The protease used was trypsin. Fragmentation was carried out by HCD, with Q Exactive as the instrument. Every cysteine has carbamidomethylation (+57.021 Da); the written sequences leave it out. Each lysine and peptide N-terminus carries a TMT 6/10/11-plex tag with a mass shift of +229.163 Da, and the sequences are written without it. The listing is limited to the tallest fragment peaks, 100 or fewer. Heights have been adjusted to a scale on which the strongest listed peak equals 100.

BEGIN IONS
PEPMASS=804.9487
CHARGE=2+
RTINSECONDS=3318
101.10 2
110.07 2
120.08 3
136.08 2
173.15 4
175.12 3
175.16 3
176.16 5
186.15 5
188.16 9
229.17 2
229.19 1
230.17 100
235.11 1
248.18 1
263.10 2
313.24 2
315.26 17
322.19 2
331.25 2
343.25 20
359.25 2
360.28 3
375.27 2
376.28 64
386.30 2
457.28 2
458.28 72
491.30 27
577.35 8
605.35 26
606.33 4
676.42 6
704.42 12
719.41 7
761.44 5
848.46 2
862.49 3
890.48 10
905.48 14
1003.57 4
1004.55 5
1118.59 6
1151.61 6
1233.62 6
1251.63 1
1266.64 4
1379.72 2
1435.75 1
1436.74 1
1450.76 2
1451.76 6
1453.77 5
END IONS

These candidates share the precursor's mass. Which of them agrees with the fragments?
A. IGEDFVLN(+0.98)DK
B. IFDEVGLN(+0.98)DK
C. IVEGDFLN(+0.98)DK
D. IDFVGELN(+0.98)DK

D = IDFVGELN(+0.98)DK.

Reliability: almost certain
Marked peaks: {"376.28": "y1", "491.30": "y2", "606.33": "y3", "719.41": "y4", "848.46": "y5", "905.48": "y6", "1004.55": "y7", "1151.61": "y8", "1266.64": "y9", "343.25": "b1", "458.28": "b2", "605.35": "b3", "704.42": "b4", "761.44": "b5", "890.48": "b6", "1003.57": "b7", "1118.59": "b8", "1233.62": "b9", "359.25": "y1-17", "315.26": "a1", "577.35": "a3", "676.42": "a4", "862.49": "a6", "235.11": "DF-28 internal", "263.10": "DF internal", "120.08": "Imm-F", "230.17": "cleaved tag"}